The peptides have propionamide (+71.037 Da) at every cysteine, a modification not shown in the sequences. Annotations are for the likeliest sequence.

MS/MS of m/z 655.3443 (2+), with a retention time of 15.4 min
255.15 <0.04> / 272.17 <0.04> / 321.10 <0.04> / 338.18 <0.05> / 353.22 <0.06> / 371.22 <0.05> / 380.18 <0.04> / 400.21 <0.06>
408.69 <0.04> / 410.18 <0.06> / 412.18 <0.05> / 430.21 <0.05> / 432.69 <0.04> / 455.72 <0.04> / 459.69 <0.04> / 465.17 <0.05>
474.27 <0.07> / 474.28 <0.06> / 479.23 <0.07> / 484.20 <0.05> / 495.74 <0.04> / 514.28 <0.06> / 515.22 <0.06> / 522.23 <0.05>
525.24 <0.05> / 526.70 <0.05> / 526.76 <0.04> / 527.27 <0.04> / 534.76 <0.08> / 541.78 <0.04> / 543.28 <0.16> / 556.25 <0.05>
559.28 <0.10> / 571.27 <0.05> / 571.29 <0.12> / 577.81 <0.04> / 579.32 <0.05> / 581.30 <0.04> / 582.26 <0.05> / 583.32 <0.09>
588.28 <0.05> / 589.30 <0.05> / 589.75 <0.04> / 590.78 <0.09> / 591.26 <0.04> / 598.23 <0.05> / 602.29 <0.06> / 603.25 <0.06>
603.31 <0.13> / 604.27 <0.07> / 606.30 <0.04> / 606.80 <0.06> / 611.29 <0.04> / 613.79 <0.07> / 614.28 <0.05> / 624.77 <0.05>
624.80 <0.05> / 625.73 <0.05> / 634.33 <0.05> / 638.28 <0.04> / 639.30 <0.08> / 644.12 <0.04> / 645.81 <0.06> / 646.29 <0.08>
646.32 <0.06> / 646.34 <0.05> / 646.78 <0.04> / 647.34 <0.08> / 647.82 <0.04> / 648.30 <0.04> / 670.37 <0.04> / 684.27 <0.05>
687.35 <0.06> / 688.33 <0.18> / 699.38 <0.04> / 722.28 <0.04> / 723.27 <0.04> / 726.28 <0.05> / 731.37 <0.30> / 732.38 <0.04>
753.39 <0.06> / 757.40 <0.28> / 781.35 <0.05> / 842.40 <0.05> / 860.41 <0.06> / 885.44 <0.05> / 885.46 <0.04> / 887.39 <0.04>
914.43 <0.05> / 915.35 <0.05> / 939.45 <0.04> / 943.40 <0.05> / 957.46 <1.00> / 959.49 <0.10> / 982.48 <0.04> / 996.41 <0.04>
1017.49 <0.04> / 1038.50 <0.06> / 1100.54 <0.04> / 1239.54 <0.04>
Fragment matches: 272.17 = y2 +PR | 474.27 = y4 +TT | 603.31 = y5 +E | 731.37 = y6 +Q | 860.41 = y7 +E | 957.46 = y8 +P | 479.23 = y8 2+ | 543.28 = y9 2+ +K | 353.22 = b3 +(pyro)-ELK | 579.32 = b5 +PE | 1038.50 = b9 | 255.15 = y2-NH3 | 842.40 = y7-H2O | 939.45 = y8-H2O | 534.76 = y9-NH3 2+ | 559.28 = b10-H2O 2+ | 646.34 = parent-H2O 2+ | 484.20 = int(PEQE)
Leading candidate: (pyro)-ELKPEQETTPR
Match confidence: likely, 70%
Lower-ranked matches: none found
Measured neutral mass: 1308.674 Da

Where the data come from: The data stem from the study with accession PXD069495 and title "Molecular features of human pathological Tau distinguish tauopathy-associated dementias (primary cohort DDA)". Species of origin: Homo sapiens. Conditions of this sample: material: cerebral cortex; clinical group: chronic traumatic encephalopathy; extract: sarkosyl-insoluble fraction. Proteins were cut into peptides with trypsin. The instrument was timsTOF Pro.